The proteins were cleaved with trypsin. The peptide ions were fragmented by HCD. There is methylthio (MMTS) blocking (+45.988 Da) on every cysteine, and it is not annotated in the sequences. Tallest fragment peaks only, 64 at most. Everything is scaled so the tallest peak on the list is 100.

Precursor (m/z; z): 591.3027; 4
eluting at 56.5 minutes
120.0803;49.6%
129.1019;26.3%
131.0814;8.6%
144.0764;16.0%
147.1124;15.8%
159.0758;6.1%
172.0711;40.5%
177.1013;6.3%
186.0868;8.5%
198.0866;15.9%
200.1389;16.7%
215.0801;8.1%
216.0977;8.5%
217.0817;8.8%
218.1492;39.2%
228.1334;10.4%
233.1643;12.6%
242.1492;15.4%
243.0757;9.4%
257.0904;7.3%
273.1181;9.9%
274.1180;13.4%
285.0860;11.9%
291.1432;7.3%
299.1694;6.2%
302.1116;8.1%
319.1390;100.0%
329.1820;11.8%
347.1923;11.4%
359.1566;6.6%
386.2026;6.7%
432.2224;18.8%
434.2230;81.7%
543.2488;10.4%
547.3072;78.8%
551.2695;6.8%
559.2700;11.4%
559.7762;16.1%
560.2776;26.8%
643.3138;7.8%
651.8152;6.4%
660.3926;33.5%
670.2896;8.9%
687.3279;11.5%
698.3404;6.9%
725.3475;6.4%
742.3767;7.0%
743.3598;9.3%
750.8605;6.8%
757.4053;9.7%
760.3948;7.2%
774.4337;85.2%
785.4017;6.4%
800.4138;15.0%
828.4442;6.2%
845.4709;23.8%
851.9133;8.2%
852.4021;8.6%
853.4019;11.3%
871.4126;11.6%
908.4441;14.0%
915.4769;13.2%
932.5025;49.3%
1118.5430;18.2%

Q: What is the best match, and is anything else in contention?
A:
#1 NGFIQSLKDDPSQSANLLSEAK (prob. 0.99)

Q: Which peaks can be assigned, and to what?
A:
147.1124,y1
218.1492,y2
347.1923,y3
434.2230,y4
547.3072,y5
660.3926,y6
774.4337,y7
845.4709,y8
932.5025,y9
172.0711,b2
319.1390,b3
432.2224,b4
560.2776,b5
760.3948,b7
1118.5430,b10
559.7762,b10(2+)
651.8152,b12(2+)
908.4441,b17(2+)
129.1019,y1-18
200.1389,y2-18
329.1820,y3-18
757.4053,y7-17
828.4442,y8-17
915.4769,y9-17
302.1116,b3-17
543.2488,b5-17
144.0764,a2
291.1432,a3
131.0814,internal-SA-28
159.0758,internal-SA
186.0868,internal-AN
198.0866,internal-QS-18
216.0977,internal-QS
217.0817,internal-SE
228.1334,internal-NL
242.1492,internal-IQ
273.1181,internal-SAN
299.1694,internal-ANL
359.1566,internal-KDD
386.2026,internal-SANL
120.0803,immonium F

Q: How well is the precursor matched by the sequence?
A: m/z (calc) = 591.3026; error = +0.2 ppm.

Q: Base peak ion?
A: The ion at m/z 319.1390 is b3, corresponding to the first 3 residues (NGF), charge 1+.

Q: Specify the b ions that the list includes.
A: b2, b3, b4, b5, b7, b10, b12 and b17.